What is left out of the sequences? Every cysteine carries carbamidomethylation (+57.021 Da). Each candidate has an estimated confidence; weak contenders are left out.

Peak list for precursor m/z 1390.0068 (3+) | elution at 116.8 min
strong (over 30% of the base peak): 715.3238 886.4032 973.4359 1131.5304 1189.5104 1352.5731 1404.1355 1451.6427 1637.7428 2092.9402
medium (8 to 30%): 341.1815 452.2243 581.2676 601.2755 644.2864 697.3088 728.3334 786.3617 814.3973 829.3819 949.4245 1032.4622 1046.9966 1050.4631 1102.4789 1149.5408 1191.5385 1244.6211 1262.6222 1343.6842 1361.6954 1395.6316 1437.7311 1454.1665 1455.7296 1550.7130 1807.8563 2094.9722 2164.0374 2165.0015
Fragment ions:
ion	m/z
int. PTAA	341.1815
y3	452.2243
y4	581.2676
b7-18	697.3088
b7	715.3238
y5	728.3334
b8	786.3617
y6	829.3819
y7	886.4032
b9	949.4245
y8	973.4359
b10-18	1032.4622
y19^2	1046.9966
b10	1050.4631
y9	1102.4789
b11-18	1131.5304
b11	1149.5408
y10	1189.5104
b12-18	1244.6211
b12	1262.6222
b13-18	1343.6842
y11	1352.5731
b13	1361.6954
y27-17^2	1395.6316
y12	1451.6427
y13	1550.7130
y14	1637.7428
y16	1807.8563
Likeliest peptide: AVSDEVNAYTVIVPTAASTDAPTSGLSVVYSESGTFENYR, probability 0.99
Formula: C182H279N45O67 | Calculated mass: 4166.9808 Da | Precursor error: +4.3 ppm | Matched intensity: 74% | Backbone bonds with an ion: 21 of 39 | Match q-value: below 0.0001 | From protein: Glycerol dehydrogenase (gldA, A0ABM5LTC0) | Species: Bacillus atrophaeus | Observed mass: 4166.999 Da | Order not shown by the fragments: A1-N7, P14-A21, P22-S24, G25-L26, N38-R40

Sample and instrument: The sample was sourced from Bacillus atrophaeus ATCC 9372. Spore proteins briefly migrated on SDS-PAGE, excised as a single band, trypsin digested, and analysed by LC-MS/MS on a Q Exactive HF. Sample details: strain: ATCC 9372; material: spores; extract: SDS-PAGE single band, trypsin digest. Protease for the digest: trypsin. MS used: Q Exactive HF.